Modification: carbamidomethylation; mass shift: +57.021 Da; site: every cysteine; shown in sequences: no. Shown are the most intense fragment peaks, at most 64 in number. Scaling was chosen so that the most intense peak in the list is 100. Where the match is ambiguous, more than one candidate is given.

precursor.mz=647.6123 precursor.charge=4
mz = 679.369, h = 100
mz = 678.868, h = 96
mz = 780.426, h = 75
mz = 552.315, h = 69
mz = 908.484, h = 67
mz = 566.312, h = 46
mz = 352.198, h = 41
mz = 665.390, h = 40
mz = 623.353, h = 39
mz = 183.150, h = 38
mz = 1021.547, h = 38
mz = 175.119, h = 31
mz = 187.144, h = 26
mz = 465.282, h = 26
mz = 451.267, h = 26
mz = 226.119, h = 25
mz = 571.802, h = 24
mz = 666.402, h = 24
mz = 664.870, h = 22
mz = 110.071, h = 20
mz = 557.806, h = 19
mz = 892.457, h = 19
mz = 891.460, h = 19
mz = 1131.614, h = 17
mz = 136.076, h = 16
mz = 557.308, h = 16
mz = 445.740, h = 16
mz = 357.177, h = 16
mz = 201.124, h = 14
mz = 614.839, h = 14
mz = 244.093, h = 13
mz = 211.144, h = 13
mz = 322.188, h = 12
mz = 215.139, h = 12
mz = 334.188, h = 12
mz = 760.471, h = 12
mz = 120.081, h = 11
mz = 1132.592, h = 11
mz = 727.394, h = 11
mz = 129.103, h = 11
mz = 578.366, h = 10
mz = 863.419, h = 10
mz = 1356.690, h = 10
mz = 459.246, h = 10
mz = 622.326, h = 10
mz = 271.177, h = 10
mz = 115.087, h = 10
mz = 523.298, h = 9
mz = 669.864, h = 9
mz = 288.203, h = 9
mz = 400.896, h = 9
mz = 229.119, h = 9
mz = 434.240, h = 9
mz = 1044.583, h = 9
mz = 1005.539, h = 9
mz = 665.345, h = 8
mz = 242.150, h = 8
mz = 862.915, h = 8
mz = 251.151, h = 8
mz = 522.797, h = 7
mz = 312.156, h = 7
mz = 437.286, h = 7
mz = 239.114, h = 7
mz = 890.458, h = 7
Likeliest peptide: ITHIISIHESPQPLLQDITYLR (confidence 99%)
Elemental formula: C118H191N31O34
Theoretical neutral mass: 2586.4170 Da
Error: +1.2 ppm
Share of listed intensity explained: 77%
Cleavages seen: 15 of 21
Source protein: Dual specificity protein phosphatase 15 (DUSP15, Q9H1R2)
Protein positions: 28-49
Neutral mass: 2586.420 Da
Order not shown by the fragments: I1-T2, S6-E9, D17-I18
Peaks accounted for:
mz = 679.369, h = 100, id = b12²⁺ 13C
mz = 678.868, h = 96, id = b12²⁺
mz = 780.426, h = 75, id = y6
mz = 552.315, h = 69, id = y4
mz = 908.484, h = 67, id = y7
mz = 566.312, h = 46, id = b10²⁺
mz = 352.198, h = 41, id = b3
mz = 665.390, h = 40, id = none
mz = 623.353, h = 39, id = none
mz = 183.150, h = 38, id = int(PL-CO)
mz = 1021.547, h = 38, id = none
mz = 175.119, h = 31, id = y1
mz = 187.144, h = 26, id = a2
mz = 465.282, h = 26, id = b4
mz = 451.267, h = 26, id = y3
mz = 226.119, h = 25, id = int(PQ)
mz = 571.802, h = 24, id = none
mz = 666.402, h = 24, id = none
mz = 664.870, h = 22, id = none
mz = 110.071, h = 20, id = imm H
mz = 557.806, h = 19, id = b10-H2O²⁺ 13C
mz = 892.457, h = 19, id = y7-NH3 13C
mz = 891.460, h = 19, id = y7-NH3
mz = 1131.614, h = 17, id = b10
mz = 136.076, h = 16, id = imm Y
mz = 557.308, h = 16, id = b10-H2O²⁺
mz = 445.740, h = 16, id = y7-H2O²⁺
mz = 357.177, h = 16, id = int(LQD)
mz = 201.124, h = 14, id = int(IS)
mz = 614.839, h = 14, id = b11²⁺
mz = 244.093, h = 13, id = int(QD)
mz = 211.144, h = 13, id = int(PL)
mz = 322.188, h = 12, id = none
mz = 215.139, h = 12, id = b2
mz = 334.188, h = 12, id = b3-H2O
mz = 760.471, h = 12, id = b7-H2O
mz = 120.081, h = 11, id = none
mz = 1132.592, h = 11, id = none
mz = 727.394, h = 11, id = b13²⁺
mz = 129.103, h = 11, id = none
mz = 578.366, h = 10, id = b5
mz = 863.419, h = 10, id = none
mz = 1356.690, h = 10, id = none
mz = 459.246, h = 10, id = none
mz = 622.326, h = 10, id = none
mz = 271.177, h = 10, id = y2-NH3
mz = 115.087, h = 10, id = none
mz = 523.298, h = 9, id = b9²⁺ 13C
mz = 669.864, h = 9, id = b12-H2O²⁺
mz = 288.203, h = 9, id = y2
mz = 400.896, h = 9, id = none
mz = 229.119, h = 9, id = int(DI)
mz = 434.240, h = 9, id = y3-NH3
mz = 1044.583, h = 9, id = b9
mz = 1005.539, h = 9, id = y17²⁺
mz = 665.345, h = 8, id = none
mz = 242.150, h = 8, id = int(LQ)
mz = 862.915, h = 8, id = none
mz = 251.151, h = 8, id = int(HI)
mz = 522.797, h = 7, id = b9²⁺
mz = 312.156, h = 7, id = none
mz = 437.286, h = 7, id = a4
mz = 239.114, h = 7, id = int(TH)
mz = 890.458, h = 7, id = none

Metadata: The analysed material came from Homo sapiens. Experimental condition: clinical group: histologically normal; time: adult; material: spinal cord; extract: SDS-PAGE gel protein fractionation; method: gel fractionation, LTQ Orbitrap Elite; fraction: 17. Cleaved with trypsin. Fragmentation: HCD.